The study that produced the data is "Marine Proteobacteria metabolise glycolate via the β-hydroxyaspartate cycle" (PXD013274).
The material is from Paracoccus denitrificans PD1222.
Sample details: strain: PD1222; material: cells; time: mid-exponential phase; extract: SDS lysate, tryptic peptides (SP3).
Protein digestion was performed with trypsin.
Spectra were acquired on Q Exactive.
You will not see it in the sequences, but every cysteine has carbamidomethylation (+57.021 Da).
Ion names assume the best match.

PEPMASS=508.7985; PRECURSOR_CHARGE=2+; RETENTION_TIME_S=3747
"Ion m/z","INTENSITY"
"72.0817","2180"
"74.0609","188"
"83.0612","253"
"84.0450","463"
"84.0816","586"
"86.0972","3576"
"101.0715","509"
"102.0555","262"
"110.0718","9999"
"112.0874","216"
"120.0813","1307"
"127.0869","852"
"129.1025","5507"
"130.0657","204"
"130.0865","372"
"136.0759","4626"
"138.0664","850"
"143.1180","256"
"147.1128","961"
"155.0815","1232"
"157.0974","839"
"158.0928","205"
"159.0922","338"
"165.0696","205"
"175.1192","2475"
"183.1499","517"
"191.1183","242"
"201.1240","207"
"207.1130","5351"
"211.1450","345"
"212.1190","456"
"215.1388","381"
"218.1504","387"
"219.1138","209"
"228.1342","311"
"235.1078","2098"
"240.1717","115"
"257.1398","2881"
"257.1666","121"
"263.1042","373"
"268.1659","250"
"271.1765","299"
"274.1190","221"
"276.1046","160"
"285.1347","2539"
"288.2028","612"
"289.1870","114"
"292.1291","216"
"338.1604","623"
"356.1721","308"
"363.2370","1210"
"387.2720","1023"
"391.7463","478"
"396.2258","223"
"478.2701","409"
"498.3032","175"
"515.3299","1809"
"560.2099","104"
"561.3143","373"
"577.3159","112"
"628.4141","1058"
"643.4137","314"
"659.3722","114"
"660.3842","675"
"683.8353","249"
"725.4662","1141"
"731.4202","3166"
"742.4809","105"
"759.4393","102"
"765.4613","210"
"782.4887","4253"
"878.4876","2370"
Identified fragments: 72.08 immonium V, 84.05 immonium Q-NH3, 86.10 immonium L/I, 101.07 immonium Q, 112.09 immonium R-NH3, 127.09 internal GP-CO, 136.08 immonium Y, 155.08 internal GP, 158.09 y1-NH3, 175.12 y1, 183.15 internal PL-CO, 207.11 a2, 211.15 internal PL, 228.13 internal QV, 235.11 b2, 268.17 internal GPL, 271.18 y2-NH3, 274.12 b3-H2O, 288.20 y2, 292.13 b3, 363.24 y6^2+, 387.27 y3, 391.75 y7^2+, 396.23 internal GPLQ, 498.30 y4-NH3, 515.33 y4, 628.41 y5, 725.47 y6, 765.46 y7-NH3, 782.49 y7
Candidate: AYGPLQVIR
Certainty: 99%
Formula: C47H77N13O12 | Precursor mass error: +1.0 ppm | Source protein: Amino acid ABC transporter ATP-binding protein, PAAT family (Pden_3706, A1B8C9) | Precursor neutral mass: 1015.582 Da